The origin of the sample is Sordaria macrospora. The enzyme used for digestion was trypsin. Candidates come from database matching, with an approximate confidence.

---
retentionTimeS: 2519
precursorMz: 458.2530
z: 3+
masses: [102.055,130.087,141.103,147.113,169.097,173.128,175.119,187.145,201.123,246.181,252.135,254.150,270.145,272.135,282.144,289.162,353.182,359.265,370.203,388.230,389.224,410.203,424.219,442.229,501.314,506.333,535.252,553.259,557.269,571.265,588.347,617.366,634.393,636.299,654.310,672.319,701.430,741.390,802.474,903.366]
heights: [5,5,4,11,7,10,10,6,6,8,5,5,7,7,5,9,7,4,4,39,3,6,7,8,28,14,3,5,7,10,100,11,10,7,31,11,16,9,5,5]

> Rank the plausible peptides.
PATTAETLSLVNR
How sure: 0.99

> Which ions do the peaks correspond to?
imm. E at 102.055; a2 at 141.103; b2 at 169.097; internal LS-CO at 173.128; y1 at 175.119; internal LS at 201.123; b3-H2O at 252.135; b3 at 270.145; y2-NH3 at 272.135; y2 at 289.162; b4-H2O at 353.182; y3 at 388.230; b5-H2O at 424.219; b5 at 442.229; y4 at 501.314; b6-H2O at 553.259; y5 at 588.347; b7-H2O at 654.310; b7 at 672.319; y6 at 701.430; y7 at 802.474

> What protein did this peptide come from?
MPN domain-containing protein (SMACR_02307, A0A8S9A0N4), residues 2 to 14.

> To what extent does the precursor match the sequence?
Expected m/z 458.2525; deviation +1.0 ppm.

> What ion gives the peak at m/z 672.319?
The peak at m/z 672.319 comes from b7, that is, the first 7 residues (PATTAET), charge 1+.

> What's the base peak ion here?
The identity of the m/z 588.347 peak is y5: the last 5 residues (SLVNR), charge 1+.